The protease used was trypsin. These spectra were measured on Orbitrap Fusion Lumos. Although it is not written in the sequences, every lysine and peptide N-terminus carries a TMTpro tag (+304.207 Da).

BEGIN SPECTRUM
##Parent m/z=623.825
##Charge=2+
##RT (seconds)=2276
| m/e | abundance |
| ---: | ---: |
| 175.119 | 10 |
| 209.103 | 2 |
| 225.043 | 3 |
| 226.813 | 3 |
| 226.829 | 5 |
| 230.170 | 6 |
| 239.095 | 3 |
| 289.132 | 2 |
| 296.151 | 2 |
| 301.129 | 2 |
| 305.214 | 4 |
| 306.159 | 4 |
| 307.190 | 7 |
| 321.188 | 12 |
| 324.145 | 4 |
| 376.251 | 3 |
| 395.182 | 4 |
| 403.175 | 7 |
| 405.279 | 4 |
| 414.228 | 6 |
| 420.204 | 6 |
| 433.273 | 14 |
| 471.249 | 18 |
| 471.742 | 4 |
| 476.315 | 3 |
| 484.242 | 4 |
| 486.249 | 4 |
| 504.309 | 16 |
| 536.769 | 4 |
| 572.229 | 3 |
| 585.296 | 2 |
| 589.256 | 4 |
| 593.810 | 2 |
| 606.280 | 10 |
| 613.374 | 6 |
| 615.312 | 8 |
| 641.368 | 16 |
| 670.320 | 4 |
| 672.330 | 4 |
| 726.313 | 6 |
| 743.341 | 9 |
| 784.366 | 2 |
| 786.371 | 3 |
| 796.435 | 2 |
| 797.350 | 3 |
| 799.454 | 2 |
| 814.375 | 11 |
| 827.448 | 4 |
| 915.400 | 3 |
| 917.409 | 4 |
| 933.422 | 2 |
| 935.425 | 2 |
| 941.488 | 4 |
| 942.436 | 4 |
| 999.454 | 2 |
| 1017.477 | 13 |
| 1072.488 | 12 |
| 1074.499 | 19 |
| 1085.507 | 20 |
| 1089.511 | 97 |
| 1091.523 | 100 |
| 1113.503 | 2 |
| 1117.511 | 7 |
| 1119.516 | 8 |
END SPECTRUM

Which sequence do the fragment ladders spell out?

From precursor m/z 623.825 and charge 2+, the neutral mass comes to 1245.635 Da.

The y-ion series, read from the C-terminus, with a start of 19.018 (water plus a proton):
y1 175.119: +156.101 = R
y2 306.159: +131.040 = M
y3 420.204: +114.045 = N
y4 606.280: +186.076 = W
y5 743.341: +137.061 = H
y6 814.375: +71.034 = A
Subtract the last y ion from the whole peptide (MH+): 432.27 = Q with the terminal +304.21

The b ions, taken from the N-terminus, build up from a proton (1.007):
b1 433.273: +432.266 = Q with the terminal +304.21
b2 504.309: +71.036 = A
b3 641.368: +137.059 = H
b4 827.448: +186.080 = W
b5 941.488: +114.040 = N
MH+ - H2O - last b ion: 287.14 = a gap that fits M + R, or T + W (order open)

Peptide matched to the spectrum: QAHWNMR, computed mass 1245.636 Da.

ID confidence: 99%
Annotation: 175.119 is y1, 306.159 is y2, 420.204 is y3, 606.280 is y4, 743.341 is y5, 814.375 is y6, 433.273 is b1, 504.309 is b2, 641.368 is b3, 827.448 is b4, 414.228 is b4++, 941.488 is b5, 471.249 is b5++, 536.769 is b6++, 289.132 is y2-NH3, 403.175 is y3-NH3, 589.256 is y4-NH3, 726.313 is y5-NH3, 797.350 is y6-NH3, 405.279 is a1, 476.315 is a2, 613.374 is a3, 799.454 is a4, 615.312 is parent-NH3++, 395.182 is internal-AHW, 305.214 is whole tag